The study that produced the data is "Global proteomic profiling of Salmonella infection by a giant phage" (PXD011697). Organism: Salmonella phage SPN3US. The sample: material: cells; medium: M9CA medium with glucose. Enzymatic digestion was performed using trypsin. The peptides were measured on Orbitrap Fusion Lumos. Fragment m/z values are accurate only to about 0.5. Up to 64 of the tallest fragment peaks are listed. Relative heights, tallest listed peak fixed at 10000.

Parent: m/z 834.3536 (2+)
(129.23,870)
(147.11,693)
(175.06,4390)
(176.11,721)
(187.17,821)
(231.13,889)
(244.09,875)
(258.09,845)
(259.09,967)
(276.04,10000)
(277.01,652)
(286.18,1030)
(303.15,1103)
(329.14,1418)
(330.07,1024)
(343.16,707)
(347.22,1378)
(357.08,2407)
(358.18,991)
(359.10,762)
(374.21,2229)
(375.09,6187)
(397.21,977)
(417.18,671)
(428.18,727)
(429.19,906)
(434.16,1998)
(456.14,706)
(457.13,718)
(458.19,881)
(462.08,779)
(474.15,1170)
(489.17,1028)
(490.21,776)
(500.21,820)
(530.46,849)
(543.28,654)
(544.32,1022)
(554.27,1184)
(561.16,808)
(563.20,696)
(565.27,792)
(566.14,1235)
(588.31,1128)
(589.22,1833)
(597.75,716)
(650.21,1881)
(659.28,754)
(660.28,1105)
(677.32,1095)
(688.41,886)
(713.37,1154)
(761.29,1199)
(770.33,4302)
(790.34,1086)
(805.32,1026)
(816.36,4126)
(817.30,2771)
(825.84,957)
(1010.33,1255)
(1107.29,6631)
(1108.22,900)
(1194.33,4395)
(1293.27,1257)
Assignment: C[Carbamidomethyl]N[Deamidated]VVSPGSTDTDMQR
Estimated confidence: very high
Mods: carbamidomethylation on C1 and deamidation on N2
Elemental formula: C64H106N20O28S2
Calculated mass: 1666.6927 Da
Share of listed intensity explained: 52%
Bond coverage: 9 of 14
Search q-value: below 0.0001
Measured neutral mass: 1666.693 Da
Residues whose order the peaks leave open: C1-N2, G7-D10, T11-D12
Fragment assignments:
(129.23,870) n/a
(147.11,693) n/a
(175.06,4390) y1
(176.11,721) n/a
(187.17,821) n/a
(231.13,889) n/a
(244.09,875) n/a
(258.09,845) b2-H2O
(259.09,967) b2-NH3
(276.04,10000) b2
(277.01,652) n/a
(286.18,1030) y2-NH3
(303.15,1103) y2
(329.14,1418) n/a
(330.07,1024) n/a
(343.16,707) n/a
(347.22,1378) a3
(357.08,2407) b3-H2O
(358.18,991) n/a
(359.10,762) n/a
(374.21,2229) n/a
(375.09,6187) b3
(397.21,977) n/a
(417.18,671) y3-NH3
(428.18,727) n/a
(429.19,906) n/a
(434.16,1998) y3
(456.14,706) b4-H2O
(457.13,718) b4-NH3
(458.19,881) n/a
(462.08,779) n/a
(474.15,1170) b4
(489.17,1028) n/a
(490.21,776) n/a
(500.21,820) n/a
(530.46,849) n/a
(543.28,654) b5-H2O
(544.32,1022) n/a
(554.27,1184) y10(2+)
(561.16,808) b5
(563.20,696) n/a
(565.27,792) n/a
(566.14,1235) n/a
(588.31,1128) n/a
(589.22,1833) n/a
(597.75,716) y11(2+)
(650.21,1881) y5
(659.28,754) n/a
(660.28,1105) n/a
(677.32,1095) n/a
(688.41,886) n/a
(713.37,1154) n/a
(761.29,1199) n/a
(770.33,4302) n/a
(790.34,1086) n/a
(805.32,1026) n/a
(816.36,4126) n/a
(817.30,2771) n/a
(825.84,957) n/a
(1010.33,1255) y9
(1107.29,6631) y10
(1108.22,900) y10 isotope
(1194.33,4395) y11
(1293.27,1257) n/a